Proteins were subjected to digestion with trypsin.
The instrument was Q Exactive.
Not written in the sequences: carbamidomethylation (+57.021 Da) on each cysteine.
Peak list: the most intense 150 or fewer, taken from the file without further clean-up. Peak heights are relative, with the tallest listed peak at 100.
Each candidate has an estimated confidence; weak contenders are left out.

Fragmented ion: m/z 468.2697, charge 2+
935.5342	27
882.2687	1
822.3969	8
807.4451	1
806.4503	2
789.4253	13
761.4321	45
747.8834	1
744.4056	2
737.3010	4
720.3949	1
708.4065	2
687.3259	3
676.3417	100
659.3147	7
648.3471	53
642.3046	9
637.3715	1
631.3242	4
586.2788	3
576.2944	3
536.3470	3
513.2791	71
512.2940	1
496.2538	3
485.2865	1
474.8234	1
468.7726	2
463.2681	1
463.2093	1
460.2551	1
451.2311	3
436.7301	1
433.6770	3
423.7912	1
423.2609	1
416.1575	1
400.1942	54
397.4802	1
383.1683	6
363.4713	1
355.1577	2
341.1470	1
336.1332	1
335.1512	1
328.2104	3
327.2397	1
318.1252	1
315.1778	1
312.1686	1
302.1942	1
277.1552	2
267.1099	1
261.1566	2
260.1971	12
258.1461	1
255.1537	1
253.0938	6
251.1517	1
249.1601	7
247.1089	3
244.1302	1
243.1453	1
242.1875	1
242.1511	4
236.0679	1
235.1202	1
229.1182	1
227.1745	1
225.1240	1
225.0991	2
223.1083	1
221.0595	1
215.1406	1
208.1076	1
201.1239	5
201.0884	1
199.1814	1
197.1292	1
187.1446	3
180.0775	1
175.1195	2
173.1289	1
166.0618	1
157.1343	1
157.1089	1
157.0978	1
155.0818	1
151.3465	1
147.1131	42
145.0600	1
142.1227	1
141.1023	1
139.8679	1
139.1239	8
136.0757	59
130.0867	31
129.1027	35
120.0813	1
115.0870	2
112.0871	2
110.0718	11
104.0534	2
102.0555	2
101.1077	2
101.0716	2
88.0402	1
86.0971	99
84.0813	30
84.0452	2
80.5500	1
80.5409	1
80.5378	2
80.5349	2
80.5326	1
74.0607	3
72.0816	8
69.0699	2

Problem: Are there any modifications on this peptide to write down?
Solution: The answer is no.

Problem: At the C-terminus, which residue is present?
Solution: Lysine, symbol K.

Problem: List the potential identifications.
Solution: RAGDLYIK (0.99)

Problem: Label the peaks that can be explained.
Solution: 84.0813 = immonium K-NH3 | 86.0971 = immonium L/I | 88.0402 = immonium D | 101.1077 = immonium K | 112.0871 = immonium R-NH3 | 129.1027 = y1-H2O+ | 130.0867 = y1-NH3+ | 136.0757 = immonium Y | 147.1131 = y1+ | 201.1239 = internal-DL-CO | 229.1182 = internal-DL | 242.1875 = y2-H2O+ | 249.1601 = internal-LY-CO | 260.1971 = y2+ | 277.1552 = internal-LY | 383.1683 = b4-NH3+ | 400.1942 = b4+ | 423.2609 = y3+ | 485.2865 = a5+ | 496.2538 = b5-NH3+ | 513.2791 = b5+ | 536.3470 = y4+ | 648.3471 = a6+ | 659.3147 = b6-NH3+ | 676.3417 = b6+ | 761.4321 = a7+ | 789.4253 = b7+ | 935.5342 = parent+

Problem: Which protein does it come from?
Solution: Chaperone protein DnaJ (dnaJ, A0A0B7GUY6, Treponema phagedenis), residues 329 to 336.